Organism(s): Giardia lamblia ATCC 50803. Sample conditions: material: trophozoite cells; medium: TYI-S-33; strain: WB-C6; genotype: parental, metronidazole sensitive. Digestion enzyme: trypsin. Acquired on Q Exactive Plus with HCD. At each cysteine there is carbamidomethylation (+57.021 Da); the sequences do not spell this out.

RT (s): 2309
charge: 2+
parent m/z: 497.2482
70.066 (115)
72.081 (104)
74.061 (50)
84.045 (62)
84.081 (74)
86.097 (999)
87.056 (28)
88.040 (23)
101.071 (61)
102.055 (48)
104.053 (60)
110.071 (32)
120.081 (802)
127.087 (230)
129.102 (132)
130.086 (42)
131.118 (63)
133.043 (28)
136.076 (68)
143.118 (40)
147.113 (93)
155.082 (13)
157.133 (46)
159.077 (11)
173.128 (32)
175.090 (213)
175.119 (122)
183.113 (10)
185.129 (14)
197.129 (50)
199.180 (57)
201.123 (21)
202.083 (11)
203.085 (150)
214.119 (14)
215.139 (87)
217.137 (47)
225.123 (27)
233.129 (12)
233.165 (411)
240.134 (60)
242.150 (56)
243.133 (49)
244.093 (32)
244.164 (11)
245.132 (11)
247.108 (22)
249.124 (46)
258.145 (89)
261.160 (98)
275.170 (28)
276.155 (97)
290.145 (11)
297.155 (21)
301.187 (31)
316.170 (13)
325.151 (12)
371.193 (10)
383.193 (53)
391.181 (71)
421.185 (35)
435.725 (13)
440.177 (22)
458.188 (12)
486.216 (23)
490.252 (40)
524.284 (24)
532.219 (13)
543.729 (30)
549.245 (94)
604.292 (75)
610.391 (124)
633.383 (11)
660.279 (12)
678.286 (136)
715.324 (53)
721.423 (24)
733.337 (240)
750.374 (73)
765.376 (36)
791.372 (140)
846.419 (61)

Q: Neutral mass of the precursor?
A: In daltons, 992.482, from (m/z − 1.00728) × 2.

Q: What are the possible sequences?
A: FLENVDEK (high, 99%)

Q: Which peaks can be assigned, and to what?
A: 72.081 is V immonium | 84.045 is E-H2O immonium | 84.081 is K-NH3 immonium | 86.097 is L/I immonium | 87.056 is N immonium | 88.040 is D immonium | 102.055 is E immonium | 120.081 is F immonium | 129.102 is y1-H2O | 130.086 is y1-NH3 | 147.113 is y1 | 214.119 is internal NV | 215.139 is internal LE-CO | 225.123 is internal LE-H2O | 233.165 is a2 | 243.133 is internal LE | 244.093 is internal EN | 258.145 is y2-H2O | 261.160 is b2 | 276.155 is y2 | 391.181 is y3 | 458.188 is internal ENVD | 490.252 is y4 | 604.292 is y5 | 715.324 is y6-H2O | 733.337 is y6 | 846.419 is y7
Probable co-eluting peptide: AMLEQMDR (2+, m/z 497.23): 175.119 is y1 | 203.085 is b2 | 290.145 is y2 | 316.170 is b3 | 421.185 is y3 | 549.245 is y4 | 678.286 is y5 | 791.372 is y6